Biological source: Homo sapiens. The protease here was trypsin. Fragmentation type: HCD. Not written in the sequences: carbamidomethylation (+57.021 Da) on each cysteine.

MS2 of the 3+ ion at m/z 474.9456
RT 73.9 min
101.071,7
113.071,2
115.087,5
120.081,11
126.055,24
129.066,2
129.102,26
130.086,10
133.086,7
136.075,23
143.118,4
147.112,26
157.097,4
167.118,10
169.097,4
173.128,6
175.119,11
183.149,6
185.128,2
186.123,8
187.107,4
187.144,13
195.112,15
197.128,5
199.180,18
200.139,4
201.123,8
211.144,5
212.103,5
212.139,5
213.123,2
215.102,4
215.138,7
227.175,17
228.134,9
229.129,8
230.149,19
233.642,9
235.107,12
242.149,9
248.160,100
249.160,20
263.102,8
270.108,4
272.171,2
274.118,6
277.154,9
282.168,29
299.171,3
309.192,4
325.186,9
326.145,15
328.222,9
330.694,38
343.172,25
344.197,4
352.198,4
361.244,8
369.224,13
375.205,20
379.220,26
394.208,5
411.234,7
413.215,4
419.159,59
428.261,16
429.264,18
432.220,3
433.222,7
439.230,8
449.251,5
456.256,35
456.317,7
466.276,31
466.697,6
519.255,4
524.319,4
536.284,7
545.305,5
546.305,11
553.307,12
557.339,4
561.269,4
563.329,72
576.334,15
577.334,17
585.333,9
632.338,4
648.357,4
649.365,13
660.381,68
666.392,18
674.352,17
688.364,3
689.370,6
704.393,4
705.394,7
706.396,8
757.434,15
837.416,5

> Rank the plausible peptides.
ARN(deam)LPLPPPPPPR [99%]

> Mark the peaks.
| m/z | ion |
|---|---|
| 175.119 | y1 |
| 233.642 | y4 2+ |
| 272.171 | y2 |
| 277.154 | b5 2+ |
| 282.168 | y5 2+ |
| 325.186 | b6-NH3 2+ |
| 326.145 | b3-NH3 |
| 330.694 | y6 2+ |
| 343.172 | b3 |
| 352.198 | y3-NH3 |
| 369.224 | y3 |
| 379.220 | y7 2+ |
| 428.261 | a4 |
| 439.230 | b4-NH3 |
| 449.251 | y4-NH3 |
| 456.256 | b4 |
| 466.276 | y4 |
| 536.284 | b5-NH3 |
| 546.305 | y5-NH3 |
| 553.307 | b5 |
| 563.329 | y5 |
| 576.334 | b11 2+ |
| 649.365 | b6-NH3 |
| 660.381 | y6 |
| 666.392 | b6 |
| 757.434 | y7 |